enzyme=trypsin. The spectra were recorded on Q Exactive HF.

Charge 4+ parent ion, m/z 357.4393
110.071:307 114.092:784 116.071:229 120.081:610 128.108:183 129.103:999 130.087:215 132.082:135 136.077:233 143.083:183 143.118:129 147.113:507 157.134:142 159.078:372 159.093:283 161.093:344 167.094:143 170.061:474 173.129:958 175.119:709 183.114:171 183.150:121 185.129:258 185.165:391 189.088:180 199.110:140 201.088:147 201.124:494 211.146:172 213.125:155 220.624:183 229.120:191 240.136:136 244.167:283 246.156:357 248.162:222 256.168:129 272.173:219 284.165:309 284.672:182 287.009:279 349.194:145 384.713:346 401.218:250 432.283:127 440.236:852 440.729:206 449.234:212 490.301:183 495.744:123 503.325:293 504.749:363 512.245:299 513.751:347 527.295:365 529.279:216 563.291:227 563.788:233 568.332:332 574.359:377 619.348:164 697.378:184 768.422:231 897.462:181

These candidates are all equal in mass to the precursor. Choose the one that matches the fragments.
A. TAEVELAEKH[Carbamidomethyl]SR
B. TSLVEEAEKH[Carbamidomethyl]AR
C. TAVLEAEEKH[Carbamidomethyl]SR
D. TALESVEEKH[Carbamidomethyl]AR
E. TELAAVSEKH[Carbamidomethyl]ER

TSLVEEAEKH[Carbamidomethyl]AR, candidate B. Count of matched b and y ions: 1 for A, 15 for B, 1 for C, 8 for D and 1 for E.

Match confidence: 90%
Peak assignments:
175.119  y1+
246.156  y2+
440.236  y3+
220.624  y3++
568.332  y4+
284.672  y4++
697.378  y5+
349.194  y5++
768.422  y6+
384.713  y6++
897.462  y7+
449.234  y7++
513.751  y8++
563.291  y9++
189.088  b2+
440.729  y7-NH3++
504.749  y8-H2O++
284.165  b3-H2O+
161.093  a2+
110.071  immonium H
563.788  y9++ 13C